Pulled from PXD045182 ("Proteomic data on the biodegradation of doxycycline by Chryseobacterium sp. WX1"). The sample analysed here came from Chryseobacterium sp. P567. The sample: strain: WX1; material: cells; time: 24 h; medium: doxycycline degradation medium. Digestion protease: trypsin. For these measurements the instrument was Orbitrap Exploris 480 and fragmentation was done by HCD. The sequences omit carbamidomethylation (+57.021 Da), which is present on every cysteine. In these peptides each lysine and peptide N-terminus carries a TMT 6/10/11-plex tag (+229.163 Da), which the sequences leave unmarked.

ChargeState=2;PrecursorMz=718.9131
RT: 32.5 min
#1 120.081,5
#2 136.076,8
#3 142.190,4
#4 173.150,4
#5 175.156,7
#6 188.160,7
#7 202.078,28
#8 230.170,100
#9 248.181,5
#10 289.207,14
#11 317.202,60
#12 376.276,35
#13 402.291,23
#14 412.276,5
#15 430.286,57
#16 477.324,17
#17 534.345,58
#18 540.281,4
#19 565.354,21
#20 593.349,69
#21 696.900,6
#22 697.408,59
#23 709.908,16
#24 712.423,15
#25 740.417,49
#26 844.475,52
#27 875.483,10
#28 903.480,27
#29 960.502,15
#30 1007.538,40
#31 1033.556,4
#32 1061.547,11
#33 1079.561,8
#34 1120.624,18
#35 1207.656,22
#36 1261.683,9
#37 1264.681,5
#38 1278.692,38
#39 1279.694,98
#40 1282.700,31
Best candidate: SLYFYGTK [99%]
PTMs: only the fixed ones | Formula: C64[13C]8H107N11[15N]2O17 | Monoisotopic mass: 1435.8117 Da | Backbone bonds with an ion: 7 of 7 | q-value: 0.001 | Precursor neutral mass: 1435.812 Da | Termini: one end was not made by the enzyme | Residues whose order the peaks leave open: none
Annotated peaks: [(120.081, "imm. F"), (136.076, "imm. Y"), (230.170, "tag ion"), (289.207, "a1"), (317.202, "b1"), (376.276, "y1"), (402.291, "a2"), (412.276, "b2-H2O"), (430.286, "b2"), (477.324, "y2"), (534.345, "y3"), (565.354, "a3"), (593.349, "b3"), (697.408, "y4"), (709.908, "precursor-H2O++"), (712.423, "a4"), (740.417, "b4"), (844.475, "y5"), (875.483, "a5"), (903.480, "b5"), (960.502, "b6"), (1007.538, "y6"), (1033.556, "a7"), (1061.547, "b7"), (1120.624, "y7")]